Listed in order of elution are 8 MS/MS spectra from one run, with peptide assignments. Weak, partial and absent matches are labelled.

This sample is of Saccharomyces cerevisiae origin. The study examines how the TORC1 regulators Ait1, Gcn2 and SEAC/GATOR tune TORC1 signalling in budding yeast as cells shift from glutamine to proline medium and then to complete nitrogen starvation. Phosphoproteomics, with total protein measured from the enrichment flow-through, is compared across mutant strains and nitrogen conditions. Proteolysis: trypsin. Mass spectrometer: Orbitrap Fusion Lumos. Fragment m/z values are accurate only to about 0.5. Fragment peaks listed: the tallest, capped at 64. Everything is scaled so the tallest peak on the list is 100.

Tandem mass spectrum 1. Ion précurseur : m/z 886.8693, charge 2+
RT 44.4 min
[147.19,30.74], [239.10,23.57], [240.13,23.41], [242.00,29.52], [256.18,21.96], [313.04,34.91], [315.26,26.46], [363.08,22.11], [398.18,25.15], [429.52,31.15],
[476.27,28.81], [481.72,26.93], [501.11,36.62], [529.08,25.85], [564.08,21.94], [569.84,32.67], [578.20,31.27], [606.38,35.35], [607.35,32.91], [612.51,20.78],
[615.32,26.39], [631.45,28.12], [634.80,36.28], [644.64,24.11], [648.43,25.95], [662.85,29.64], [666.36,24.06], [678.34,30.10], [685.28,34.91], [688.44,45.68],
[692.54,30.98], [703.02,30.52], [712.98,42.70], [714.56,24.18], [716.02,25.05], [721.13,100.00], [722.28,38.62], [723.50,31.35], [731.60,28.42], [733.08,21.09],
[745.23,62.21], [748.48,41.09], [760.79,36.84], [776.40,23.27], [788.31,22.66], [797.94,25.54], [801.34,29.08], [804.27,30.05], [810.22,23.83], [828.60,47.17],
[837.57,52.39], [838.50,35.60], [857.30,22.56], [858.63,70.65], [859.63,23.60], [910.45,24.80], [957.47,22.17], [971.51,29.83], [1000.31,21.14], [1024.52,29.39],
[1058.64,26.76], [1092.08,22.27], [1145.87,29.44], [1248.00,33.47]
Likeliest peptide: ADS(ph)GDTSSIHSSANNTK at M+1 (low, 50%); alternatively ADSGDT(ph)SSIHSSANNTK at M+1 (very low, 35%); alternatively ADSGDTS(ph)SIHSSANNTK at M+1 (very low, 10%)
The site of the modification is ambiguous.
Fragment annotation for the leading candidate: 147.19 y1, 256.18 b3-H3PO4, 313.04 b4-H3PO4, 476.27 y4, 569.84 b11++, 801.34 b8, 837.57 prec-H3PO4++, 858.63 y8, 859.63 y8 isotope, 971.51 y9, 1058.64 y10, 1145.87 y11

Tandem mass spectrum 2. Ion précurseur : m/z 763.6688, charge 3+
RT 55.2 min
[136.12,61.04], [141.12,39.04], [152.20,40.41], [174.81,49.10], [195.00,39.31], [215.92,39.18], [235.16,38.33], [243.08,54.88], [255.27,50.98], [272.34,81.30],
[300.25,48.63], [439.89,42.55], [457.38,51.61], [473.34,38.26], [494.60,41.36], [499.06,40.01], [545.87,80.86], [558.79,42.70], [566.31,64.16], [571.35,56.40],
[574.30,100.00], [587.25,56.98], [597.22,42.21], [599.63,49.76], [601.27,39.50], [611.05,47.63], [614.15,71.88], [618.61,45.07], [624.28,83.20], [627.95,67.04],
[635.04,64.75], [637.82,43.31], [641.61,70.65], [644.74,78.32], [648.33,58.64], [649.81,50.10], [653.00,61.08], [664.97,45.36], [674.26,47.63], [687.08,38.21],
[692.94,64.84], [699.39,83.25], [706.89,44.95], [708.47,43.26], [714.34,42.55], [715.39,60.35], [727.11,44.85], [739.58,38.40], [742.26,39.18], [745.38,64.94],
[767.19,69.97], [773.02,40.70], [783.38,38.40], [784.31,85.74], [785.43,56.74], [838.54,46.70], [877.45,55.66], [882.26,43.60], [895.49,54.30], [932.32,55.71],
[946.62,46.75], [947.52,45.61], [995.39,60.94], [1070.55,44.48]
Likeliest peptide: AGGNQPHNNTEGTQS(ph)SENLPR at M+1 (low, 50%); alternatively AGGNQPHNNTEGTQSS(ph)ENLPR at M+1 (very low, 10%); alternatively AGGNQPHNNTEGT(ph)QSSENLPR at M+1 (very low, 10%)
The site of the modification is ambiguous.
Fragment annotation for the leading candidate: 272.34 y2, 300.25 b4, 715.39 y6, 882.26 y7 or y15++, 895.49 b17++, 995.39 y17++

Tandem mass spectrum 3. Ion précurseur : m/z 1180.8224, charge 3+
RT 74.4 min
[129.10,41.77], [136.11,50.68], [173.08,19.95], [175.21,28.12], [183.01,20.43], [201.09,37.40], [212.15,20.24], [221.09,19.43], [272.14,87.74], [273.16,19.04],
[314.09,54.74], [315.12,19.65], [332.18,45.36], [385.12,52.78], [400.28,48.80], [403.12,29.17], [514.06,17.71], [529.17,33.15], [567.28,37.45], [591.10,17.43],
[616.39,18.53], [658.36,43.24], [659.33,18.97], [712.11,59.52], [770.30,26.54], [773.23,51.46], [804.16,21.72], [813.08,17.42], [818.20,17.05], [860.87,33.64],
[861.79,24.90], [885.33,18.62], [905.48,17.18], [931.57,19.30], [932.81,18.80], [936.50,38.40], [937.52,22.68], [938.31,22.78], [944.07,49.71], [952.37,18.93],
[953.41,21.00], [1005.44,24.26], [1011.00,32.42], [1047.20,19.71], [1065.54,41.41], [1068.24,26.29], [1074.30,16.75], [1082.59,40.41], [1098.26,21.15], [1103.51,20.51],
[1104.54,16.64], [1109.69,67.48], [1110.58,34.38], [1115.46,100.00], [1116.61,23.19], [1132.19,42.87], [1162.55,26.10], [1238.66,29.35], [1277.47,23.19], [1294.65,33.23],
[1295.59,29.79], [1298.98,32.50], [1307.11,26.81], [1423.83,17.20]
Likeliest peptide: EAMAIS(ph)EHNVKDDSDLS(ph)DKDN(deam)EYDEEKPR (low, 40%); alternatively EAMAISEHNVKDDS(ph)DLS(ph)DKDNEYDEEKPR at M+1 (very low, 20%); alternatively EAMAIS(ph)EHNVKDDSDLS(ph)DKDNEYDEEKPR at M+1 (very low, 20%); alternatively EAMAIS(ph)EHNVKDDS(ph)DLSDKDNEYDEEKPR at M+1 (very low, 10%)
Fragment annotation for the leading candidate: 136.11 Imm-Y, 173.08 a2, 175.21 y1, 183.01 b2-H2O, 201.09 b2, 272.14 y2, 314.09 b3-H2O, 332.18 b3, 385.12 b4-H2O, 400.28 y3, 403.12 b4, 529.17 y4, 658.36 y5, 659.33 y5 isotope, 770.30 y12++, 773.23 y6, 804.16 b14++ or y13-H3PO4++, 813.08 b15-H3PO4++, 860.87 y14-H3PO4++, 936.50 y7, 937.52 y7 isotope, 1011.00 y16++, 1065.54 y8, 1068.24 y17++, 1132.19 b20-H3PO4++, 1162.55 b10 or y9-H2O, 1238.66 b21++, 1277.47 y10-H2O, 1295.59 y10

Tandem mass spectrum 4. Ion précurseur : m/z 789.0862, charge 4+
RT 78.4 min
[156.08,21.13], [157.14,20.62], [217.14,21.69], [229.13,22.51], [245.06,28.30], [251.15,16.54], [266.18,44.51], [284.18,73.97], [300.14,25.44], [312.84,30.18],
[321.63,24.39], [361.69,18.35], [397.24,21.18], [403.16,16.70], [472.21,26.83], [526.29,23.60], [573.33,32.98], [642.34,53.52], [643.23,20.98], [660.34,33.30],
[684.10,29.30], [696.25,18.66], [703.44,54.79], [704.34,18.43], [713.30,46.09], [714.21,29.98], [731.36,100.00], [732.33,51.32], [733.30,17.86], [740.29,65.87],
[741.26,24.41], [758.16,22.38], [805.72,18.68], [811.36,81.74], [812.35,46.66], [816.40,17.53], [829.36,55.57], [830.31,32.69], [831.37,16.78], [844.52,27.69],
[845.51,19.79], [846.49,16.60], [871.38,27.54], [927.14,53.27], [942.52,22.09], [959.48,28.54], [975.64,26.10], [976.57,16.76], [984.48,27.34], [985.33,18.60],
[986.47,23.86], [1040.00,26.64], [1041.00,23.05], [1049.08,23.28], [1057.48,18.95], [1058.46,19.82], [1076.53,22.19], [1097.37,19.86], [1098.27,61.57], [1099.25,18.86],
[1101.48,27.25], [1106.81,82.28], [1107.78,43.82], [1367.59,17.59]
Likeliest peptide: RVFS(ph)TSAIDEDNENEHQDDTEDQ(deam)IHK (fairly high, 90%)
Chemical formula: C125H190N37O57P
Fragment annotation: 266.18 y2-H2O, 284.18 y2, 397.24 y3, 403.16 b3, 472.21 b4-H3PO4 or b8++, 526.29 y4, 573.33 b5-H3PO4, 660.34 b6-H3PO4, 684.10 y11++, 731.36 b7-H3PO4, 732.33 b7-H3PO4 isotope, 740.29 b6-H2O, 741.26 b6-H2O isotope, 758.16 b6, 805.72 y13++ or b21-H3PO4+++, 811.36 b7-H2O, 812.35 b7-H2O isotope, 829.36 b7, 830.31 b7 isotope, 844.52 b8-H3PO4, 871.38 y7, 927.14 y15++, 942.52 b8, 959.48 b9-H3PO4, 984.48 y16++, 986.47 y8, 1040.00 y17-H2O++, 1049.08 y17++, 1057.48 b9, 1101.48 y9, 1106.81 y18++

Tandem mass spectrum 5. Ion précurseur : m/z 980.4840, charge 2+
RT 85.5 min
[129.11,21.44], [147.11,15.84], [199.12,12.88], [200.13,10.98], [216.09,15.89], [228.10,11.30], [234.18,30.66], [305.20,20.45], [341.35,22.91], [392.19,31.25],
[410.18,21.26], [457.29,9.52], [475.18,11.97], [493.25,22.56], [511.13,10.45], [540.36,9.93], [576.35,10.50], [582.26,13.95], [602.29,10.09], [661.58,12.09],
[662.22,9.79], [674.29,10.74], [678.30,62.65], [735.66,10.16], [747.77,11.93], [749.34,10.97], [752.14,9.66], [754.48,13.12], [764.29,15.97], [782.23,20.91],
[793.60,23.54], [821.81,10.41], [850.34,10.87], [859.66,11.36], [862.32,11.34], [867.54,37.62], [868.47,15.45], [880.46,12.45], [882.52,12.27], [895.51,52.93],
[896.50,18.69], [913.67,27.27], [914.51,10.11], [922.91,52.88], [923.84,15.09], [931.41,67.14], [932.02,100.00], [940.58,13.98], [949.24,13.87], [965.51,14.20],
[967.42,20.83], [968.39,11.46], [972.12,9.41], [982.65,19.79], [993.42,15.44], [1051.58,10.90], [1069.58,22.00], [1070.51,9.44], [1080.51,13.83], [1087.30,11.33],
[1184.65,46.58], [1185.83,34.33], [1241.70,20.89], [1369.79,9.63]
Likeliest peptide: RALS(ph)TASLISSN(deam)GQTSASK (fairly high, 90%)
Chemical formula: C76H135N24O34P
Fragment annotation: 129.11 a1 or y1-H2O, 147.11 y1, 228.10 b2, 234.18 y2, 305.20 y3, 341.35 b3, 392.19 y4, 410.18 b4-H3PO4, 475.18 y5-H2O or y10-H2O++, 493.25 y5, 582.26 b6-H3PO4, 662.22 b6-H2O, 678.30 y7, 749.34 b7-H2O, 862.32 y9-H2O or b8-H2O, 880.46 b8 or y9, 895.51 b9-H3PO4, 896.50 b9-H3PO4 isotope, 931.41 prec-H3PO4++, 965.51 a9, 967.42 y10, 968.39 y10 isotope, 982.65 b10-H3PO4, 993.42 b9, 1069.58 b11-H3PO4, 1070.51 b11-H3PO4 isotope, 1080.51 y11 or b10, 1184.65 b12-H3PO4, 1185.83 b12-H3PO4 isotope, 1241.70 b13-H3PO4, 1369.79 b14-H3PO4

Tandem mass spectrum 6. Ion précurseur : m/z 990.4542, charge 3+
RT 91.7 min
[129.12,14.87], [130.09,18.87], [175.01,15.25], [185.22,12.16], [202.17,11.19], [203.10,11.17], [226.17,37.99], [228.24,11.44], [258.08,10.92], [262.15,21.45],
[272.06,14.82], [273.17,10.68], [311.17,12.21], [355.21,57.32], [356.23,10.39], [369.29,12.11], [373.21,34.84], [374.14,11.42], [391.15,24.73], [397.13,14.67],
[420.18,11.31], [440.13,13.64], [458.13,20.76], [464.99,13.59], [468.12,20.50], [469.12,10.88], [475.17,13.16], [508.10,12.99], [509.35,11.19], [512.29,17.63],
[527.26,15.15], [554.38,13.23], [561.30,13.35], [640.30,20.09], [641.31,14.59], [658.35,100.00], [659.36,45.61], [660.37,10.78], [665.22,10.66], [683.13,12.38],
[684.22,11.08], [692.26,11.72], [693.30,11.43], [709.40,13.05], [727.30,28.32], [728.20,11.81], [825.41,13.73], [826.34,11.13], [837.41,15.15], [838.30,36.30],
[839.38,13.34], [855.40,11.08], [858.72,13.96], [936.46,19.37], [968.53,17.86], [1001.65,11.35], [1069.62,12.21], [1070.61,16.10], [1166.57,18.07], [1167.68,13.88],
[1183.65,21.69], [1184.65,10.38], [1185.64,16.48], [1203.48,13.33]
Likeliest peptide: TTSNANSSGTANNPQEINTIQS(ph)PGIEDK at M+1 (fairly high, 90%)
Chemical formula: C116H191N36O53P
Fragment annotation: 129.12 y1-H2O, 130.09 y1-NH3, 262.15 y2, 373.21 y3-H2O or b8-H2O++, 391.15 y3, 458.13 b5-NH3, 475.17 b5, 561.30 y5, 640.30 y6-H2O, 658.35 y6, 727.30 y7-H3PO4, 728.20 y7-H3PO4 isotope, 825.41 y7, 855.40 y8-H3PO4, 936.46 y8-NH3, 968.53 y9-H3PO4, 1069.62 y10-H3PO4, 1183.65 y11-H3PO4, 1184.65 y11-H3PO4 isotope, 1203.48 b13-NH3

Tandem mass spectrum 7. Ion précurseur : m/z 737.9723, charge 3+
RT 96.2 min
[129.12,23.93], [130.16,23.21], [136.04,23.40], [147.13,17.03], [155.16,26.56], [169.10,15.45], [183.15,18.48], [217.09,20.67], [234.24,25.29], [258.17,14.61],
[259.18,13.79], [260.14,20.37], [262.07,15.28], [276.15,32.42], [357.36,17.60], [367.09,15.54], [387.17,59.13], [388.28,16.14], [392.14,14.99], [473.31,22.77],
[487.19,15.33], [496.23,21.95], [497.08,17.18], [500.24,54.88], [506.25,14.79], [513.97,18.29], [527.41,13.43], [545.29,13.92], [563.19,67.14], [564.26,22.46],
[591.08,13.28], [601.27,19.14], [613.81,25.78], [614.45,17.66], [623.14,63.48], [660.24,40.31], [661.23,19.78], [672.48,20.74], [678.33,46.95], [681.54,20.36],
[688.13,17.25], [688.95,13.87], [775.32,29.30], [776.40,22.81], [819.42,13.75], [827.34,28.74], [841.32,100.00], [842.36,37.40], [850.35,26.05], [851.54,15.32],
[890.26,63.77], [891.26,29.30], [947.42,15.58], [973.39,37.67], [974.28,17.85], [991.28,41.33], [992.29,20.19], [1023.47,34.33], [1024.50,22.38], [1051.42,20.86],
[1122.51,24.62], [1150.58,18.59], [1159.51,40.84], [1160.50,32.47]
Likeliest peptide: RDDLC(cam)DDTVS(ph)IYDGTEEK at M+1 (high, 98%)
Chemical formula: C86H136N23O41PS | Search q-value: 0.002
Fragment annotation: 129.12 a1 or y1-H2O, 136.04 Imm-Y, 147.13 y1, 258.17 y2-H2O, 276.15 y2, 387.17 b3, 496.23 b8++, 500.24 b4, 506.25 y4, 563.19 y5, 564.26 y5 isotope, 660.24 b5, 678.33 y6, 775.32 b6, 841.32 y7, 842.36 y7 isotope, 890.26 b7, 891.26 b7 isotope, 973.39 b8-H2O, 974.28 b8-H2O isotope, 991.28 b8, 992.29 b8 isotope, 1023.47 y9-H3PO4, 1024.50 y9-H3PO4 isotope, 1122.51 y10-H3PO4, 1159.51 b10-H3PO4, 1160.50 b10-H3PO4 isotope

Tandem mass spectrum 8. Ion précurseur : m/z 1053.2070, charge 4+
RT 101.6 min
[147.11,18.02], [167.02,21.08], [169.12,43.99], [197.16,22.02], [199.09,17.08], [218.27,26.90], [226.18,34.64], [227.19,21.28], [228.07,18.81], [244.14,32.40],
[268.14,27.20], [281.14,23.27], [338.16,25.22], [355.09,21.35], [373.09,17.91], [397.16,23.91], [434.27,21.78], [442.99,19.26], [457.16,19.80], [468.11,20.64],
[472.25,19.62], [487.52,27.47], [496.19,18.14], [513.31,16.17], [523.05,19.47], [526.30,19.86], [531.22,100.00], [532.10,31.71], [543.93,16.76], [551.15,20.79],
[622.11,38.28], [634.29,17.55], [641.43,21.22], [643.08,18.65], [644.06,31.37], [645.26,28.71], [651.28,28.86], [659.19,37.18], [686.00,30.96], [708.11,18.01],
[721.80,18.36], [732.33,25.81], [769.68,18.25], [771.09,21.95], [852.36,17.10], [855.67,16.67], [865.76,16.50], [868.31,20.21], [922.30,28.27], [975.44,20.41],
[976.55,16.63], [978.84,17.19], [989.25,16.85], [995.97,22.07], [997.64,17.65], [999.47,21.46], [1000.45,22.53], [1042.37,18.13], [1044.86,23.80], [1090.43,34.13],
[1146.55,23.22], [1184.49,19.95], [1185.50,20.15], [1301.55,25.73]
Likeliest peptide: ENEPVAEVADENKMPEDTTDVEQVAS(ph)PNDNESNPSEAK at M+1 (medium, 80%)
Fragment annotation: 147.11 y1, 218.27 y2, 244.14 b2, 355.09 b3-H2O, 373.09 b3, 434.27 y4, 531.22 y5, 532.10 y5 isotope, 551.15 b5-H2O, 645.26 y6, 651.28 y12++, 686.00 y13-H3PO4++, 732.33 y7, 868.31 b8, 975.44 y9, 1090.43 y10, 1301.55 y12